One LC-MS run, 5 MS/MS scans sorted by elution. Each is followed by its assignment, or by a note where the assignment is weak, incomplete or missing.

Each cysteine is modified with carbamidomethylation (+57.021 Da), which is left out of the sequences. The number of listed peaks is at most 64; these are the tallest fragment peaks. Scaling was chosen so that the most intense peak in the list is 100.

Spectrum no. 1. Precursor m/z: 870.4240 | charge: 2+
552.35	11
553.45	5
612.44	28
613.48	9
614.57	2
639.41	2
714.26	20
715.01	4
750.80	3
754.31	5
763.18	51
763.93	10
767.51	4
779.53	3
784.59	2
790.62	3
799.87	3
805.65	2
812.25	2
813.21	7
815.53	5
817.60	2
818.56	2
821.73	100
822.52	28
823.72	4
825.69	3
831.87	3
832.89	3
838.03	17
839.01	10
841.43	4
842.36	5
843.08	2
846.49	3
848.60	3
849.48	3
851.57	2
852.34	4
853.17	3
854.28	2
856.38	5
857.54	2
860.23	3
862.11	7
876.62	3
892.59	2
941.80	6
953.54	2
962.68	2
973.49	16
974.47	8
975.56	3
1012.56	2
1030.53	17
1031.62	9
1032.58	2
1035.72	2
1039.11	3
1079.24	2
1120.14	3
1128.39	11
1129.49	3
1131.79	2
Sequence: TNPPTQKPPS(+79.97)PPVSGR
Assignment confidence: more likely than not
Could also be: none found
What each peak is: 612.44 is y6, 613.48 is y6 M+1, 639.41 is b6, 714.26 is y14-98^2 or y13^2, 763.18 is y14^2, 767.51 is b7, 779.53 is y7, 821.73 is precursor-98^2, 846.49 is b8-18, 973.49 is y9, 974.47 is y9 M+1, 1030.53 is b10-98, 1031.62 is b10-98 M+1, 1128.39 is b10, 1129.49 is b10 M+1, 1131.79 is y11-98

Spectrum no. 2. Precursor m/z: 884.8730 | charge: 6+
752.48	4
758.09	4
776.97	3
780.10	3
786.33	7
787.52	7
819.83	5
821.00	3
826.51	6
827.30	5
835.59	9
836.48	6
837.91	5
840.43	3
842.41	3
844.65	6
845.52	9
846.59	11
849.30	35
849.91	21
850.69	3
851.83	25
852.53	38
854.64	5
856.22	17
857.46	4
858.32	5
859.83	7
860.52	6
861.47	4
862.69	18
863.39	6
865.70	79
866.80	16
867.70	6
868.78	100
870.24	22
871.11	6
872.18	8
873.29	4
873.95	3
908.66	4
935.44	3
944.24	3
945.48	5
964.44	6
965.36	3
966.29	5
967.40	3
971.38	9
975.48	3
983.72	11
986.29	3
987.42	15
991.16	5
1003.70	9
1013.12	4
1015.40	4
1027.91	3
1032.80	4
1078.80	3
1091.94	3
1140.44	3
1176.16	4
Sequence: none found

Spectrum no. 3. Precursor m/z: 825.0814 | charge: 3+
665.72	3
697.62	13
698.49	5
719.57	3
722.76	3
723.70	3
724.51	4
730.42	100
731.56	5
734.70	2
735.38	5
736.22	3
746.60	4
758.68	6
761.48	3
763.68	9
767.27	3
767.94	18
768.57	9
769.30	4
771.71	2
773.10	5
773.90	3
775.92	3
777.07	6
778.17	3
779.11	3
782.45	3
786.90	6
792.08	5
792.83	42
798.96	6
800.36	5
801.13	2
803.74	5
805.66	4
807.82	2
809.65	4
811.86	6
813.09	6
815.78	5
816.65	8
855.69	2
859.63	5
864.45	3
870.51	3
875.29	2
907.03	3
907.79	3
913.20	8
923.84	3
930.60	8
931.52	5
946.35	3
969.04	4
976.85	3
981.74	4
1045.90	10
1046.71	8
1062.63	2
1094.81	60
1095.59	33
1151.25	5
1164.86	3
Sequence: none found

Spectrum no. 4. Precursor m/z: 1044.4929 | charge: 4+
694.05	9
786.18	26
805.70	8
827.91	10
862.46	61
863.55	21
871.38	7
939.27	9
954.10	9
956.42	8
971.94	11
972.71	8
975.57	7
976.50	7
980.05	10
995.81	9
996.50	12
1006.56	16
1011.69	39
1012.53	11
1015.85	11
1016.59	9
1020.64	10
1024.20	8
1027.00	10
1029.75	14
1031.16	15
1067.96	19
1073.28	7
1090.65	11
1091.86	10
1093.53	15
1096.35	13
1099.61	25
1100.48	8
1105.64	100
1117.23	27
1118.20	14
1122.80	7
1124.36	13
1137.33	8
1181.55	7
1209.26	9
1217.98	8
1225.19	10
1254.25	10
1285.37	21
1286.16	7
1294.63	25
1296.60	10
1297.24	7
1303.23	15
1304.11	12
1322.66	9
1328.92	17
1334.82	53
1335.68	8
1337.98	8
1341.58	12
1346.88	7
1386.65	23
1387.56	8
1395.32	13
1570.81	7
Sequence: FQHPNTDMLQEKPSSPS(+79.97)PMPSSTPSPSLNLGSTEEAIR
Assignment confidence: about even
Could also be: FQHPNTDMLQEKPSS(+79.97)PSPMPSSTPSPSLNLGSTEEAIR, less likely; FQHPNTDMLQEKPS(+79.97)SPSPMPSSTPSPSLNLGSTEEAIR, less likely
The peaks do not settle the modification site.
What each peak is, taking the likeliest candidate: 694.05 is y13^2, 786.18 is y15^2, 862.46 is y8, 863.55 is y8 M+1, 954.10 is b17-98^2, 971.94 is y19^2, 975.57 is y9, 1105.64 is b30^3, 1117.23 is b19^2, 1209.26 is b21^2 or y23-18^2, 1217.98 is y23^2, 1254.25 is b23-98^2, 1303.23 is b23^2, 1341.58 is b11, 1386.65 is y13, 1387.56 is y13 M+1, 1395.32 is b25^2, 1570.81 is y15

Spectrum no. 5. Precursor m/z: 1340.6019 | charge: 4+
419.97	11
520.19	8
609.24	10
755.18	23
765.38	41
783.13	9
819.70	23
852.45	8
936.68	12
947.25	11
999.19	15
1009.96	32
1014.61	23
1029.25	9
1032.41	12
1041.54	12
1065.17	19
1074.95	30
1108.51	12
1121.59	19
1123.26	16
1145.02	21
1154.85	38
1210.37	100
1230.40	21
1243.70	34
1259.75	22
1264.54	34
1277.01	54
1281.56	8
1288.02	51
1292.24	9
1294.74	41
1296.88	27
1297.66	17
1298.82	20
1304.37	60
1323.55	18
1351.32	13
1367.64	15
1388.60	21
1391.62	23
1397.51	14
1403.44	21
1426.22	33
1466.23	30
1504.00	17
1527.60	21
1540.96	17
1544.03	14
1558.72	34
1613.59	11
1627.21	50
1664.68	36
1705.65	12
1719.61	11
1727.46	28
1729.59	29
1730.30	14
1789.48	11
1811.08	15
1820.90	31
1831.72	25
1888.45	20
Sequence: not identified

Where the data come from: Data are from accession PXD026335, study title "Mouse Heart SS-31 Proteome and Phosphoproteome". The biological material was derived from Mus musculus. Hearts ground in liquid nitrogen, lysed in 8 M urea, reduced, alkylated and trypsin-digested, then desalted on tC18. Phosphopeptides enriched by Fe-IMAC; nanoLC C18 90 min gradient on an Orbitrap Velos, top-20 CID data-dependent acquisition. For digestion, trypsin was used. How were the ions fragmented? By CID. Fragment m/z values are accurate only to about 0.5.